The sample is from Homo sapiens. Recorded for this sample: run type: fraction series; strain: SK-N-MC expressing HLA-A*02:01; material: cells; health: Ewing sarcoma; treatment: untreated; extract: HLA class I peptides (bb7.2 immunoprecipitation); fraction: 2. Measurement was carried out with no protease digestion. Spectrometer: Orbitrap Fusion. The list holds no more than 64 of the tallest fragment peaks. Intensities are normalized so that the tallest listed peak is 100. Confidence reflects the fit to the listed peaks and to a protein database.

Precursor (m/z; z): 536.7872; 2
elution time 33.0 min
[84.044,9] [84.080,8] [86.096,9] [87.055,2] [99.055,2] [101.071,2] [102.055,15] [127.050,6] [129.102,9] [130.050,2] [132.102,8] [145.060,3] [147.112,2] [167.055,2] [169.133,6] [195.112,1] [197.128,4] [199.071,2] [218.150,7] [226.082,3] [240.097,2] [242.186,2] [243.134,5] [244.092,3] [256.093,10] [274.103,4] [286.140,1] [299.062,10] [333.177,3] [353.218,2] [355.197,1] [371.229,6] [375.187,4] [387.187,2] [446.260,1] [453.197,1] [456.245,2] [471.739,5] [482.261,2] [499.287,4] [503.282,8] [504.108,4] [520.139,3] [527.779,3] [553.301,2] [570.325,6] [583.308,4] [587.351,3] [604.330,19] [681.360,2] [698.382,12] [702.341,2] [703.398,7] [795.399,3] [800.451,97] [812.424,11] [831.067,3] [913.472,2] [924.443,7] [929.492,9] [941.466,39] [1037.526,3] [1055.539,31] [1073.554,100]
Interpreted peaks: y1 = 132.102; y3 = 375.187; y6 = 702.341; b2 = 242.186; b3 = 371.229; b4 = 499.287; b5 = 570.325; b6 = 698.382; b7 = 812.424; b8 = 941.466; y2-H2O = 243.134; b3-H2O = 353.218; b4-NH3 = 482.261; b5-NH3 = 553.301; b6-NH3 = 681.360; b7-NH3 = 795.399; b8-NH3 = 924.443; a8 = 913.472; p-H2O²⁺ = 527.779; immonium E-H2O = 84.044; immonium K-NH3 = 84.080; immonium L/I = 86.096; immonium N = 87.055; immonium Q = 101.071; immonium E = 102.055
Likeliest peptide: KLEQAQNEL [0.99]
Molecular formula: C45H77N13O17; Calculated monoisotopic mass: 1071.5560 Da; Backbone bonds with an ion: 7 of 8; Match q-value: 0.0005; From protein: Pre-mRNA-splicing regulator WTAP (WTAP, Q15007); Residues: 134-142; Species: Homo sapiens; Measured neutral mass: 1071.560 Da; Order not shown by the fragments: K1-L2